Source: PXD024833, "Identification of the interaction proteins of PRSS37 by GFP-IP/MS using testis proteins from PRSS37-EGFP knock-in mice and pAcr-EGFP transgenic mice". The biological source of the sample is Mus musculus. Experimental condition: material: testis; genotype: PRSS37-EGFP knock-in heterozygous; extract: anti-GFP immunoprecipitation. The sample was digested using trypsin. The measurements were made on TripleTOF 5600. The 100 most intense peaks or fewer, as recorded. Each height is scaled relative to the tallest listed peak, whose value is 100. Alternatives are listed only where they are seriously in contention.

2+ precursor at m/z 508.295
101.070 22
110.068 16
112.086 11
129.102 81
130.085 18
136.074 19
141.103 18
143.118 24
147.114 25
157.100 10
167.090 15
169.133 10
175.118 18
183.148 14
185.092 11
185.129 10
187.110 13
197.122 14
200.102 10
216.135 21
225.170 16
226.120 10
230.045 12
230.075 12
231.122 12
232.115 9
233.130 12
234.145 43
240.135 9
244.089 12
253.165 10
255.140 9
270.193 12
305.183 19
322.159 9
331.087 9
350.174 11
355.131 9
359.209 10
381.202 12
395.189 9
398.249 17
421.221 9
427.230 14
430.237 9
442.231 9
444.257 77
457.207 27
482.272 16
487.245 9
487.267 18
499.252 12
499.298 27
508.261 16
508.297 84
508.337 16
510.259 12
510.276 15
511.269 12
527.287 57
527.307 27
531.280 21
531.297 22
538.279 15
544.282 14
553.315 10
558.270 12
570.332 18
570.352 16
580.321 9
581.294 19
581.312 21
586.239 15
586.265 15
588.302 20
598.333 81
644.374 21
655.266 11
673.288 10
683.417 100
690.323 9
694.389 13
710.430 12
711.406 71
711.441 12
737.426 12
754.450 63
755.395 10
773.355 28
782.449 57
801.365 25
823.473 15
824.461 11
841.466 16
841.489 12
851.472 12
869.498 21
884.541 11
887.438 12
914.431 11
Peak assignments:
y1 +K 147.114
y2 +S 234.145
y3 +A 305.183
b2 +RL 270.193
b3 +Q 398.249
b4 +E 527.287
b5 +A 598.333
b6 +L 711.406
b7 +A 782.449
b8 +S 869.498
y1-H2O 129.102
y1-NH3 130.085
y2-H2O 216.135
y8-H2O 841.489
b2-NH3 253.165
b4-NH3 510.259
b4-H2O^2+ 255.140
b5-H2O 580.321
b5-NH3 581.312
b6-NH3 694.389
b8-H2O 851.472
a5 570.332
a6 683.417
precursor-H2O^2+ 499.298
precursor^2+ 508.297
LQEA internal 442.231
immonium Q 101.070
immonium R-NH3 112.086
Proposed peptide: RLQEALASK (confident)
Molecular formula: C43H78N14O14
Calculated monoisotopic mass: 1014.5822 Da
Matched intensity: 44%
Cleavages seen: 7 of 8
Protein: Golgin subfamily A member 3 (Golga3, P55937)
Position in protein: 1005-1013
Residues whose order the peaks leave open: R1-L2